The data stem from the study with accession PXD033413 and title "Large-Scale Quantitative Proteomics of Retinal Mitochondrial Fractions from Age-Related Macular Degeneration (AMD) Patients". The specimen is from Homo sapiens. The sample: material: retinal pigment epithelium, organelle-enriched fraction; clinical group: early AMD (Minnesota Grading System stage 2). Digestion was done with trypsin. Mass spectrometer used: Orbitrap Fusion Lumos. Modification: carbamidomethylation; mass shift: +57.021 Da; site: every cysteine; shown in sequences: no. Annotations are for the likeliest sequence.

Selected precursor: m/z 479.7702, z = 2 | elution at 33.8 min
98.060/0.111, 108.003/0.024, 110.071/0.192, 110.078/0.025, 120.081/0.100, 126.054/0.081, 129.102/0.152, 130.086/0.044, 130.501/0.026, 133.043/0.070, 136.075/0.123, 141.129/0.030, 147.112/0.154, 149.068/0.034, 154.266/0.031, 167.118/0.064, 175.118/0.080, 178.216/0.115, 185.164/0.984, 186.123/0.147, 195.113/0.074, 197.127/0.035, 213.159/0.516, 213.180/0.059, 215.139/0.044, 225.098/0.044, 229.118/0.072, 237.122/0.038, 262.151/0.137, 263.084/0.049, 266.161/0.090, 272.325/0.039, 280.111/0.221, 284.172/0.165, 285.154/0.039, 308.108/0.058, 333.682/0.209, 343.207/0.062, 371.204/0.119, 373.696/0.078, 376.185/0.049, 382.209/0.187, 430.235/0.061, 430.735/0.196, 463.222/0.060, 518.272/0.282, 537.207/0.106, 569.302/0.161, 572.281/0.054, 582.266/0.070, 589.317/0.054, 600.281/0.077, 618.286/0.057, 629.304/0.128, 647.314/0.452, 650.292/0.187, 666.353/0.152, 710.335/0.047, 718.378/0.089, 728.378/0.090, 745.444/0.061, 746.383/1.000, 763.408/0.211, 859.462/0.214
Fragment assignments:
| m/z | ion |
|---|---|
| 147.112 | y1 |
| 284.172 | y2 |
| 371.204 | y3 |
| 518.272 | y4 |
| 647.314 | y5 |
| 746.383 | y6 |
| 373.696 | y6^2 |
| 859.462 | y7 |
| 430.235 | y7^2 |
| 213.159 | b2 |
| 129.102 | y1-H2O |
| 130.086 | y1-NH3 |
| 266.161 | y2-H2O |
| 629.304 | y5-H2O |
| 728.378 | y6-H2O |
| 185.164 | a2 |
| 225.098 | SH internal |
| 229.118 | VE internal |
| 376.185 | VEF internal |
| 463.222 | VEFS internal |
| 110.071 | Imm-H |
| 120.081 | Imm-F |
Call: VLVEFSHK - 99%
Monoisotopic mass: 957.5284 Da
Backbone bonds with an ion: 7 of 7
Measured neutral mass: 957.526 Da
Residues the ladder does not order: none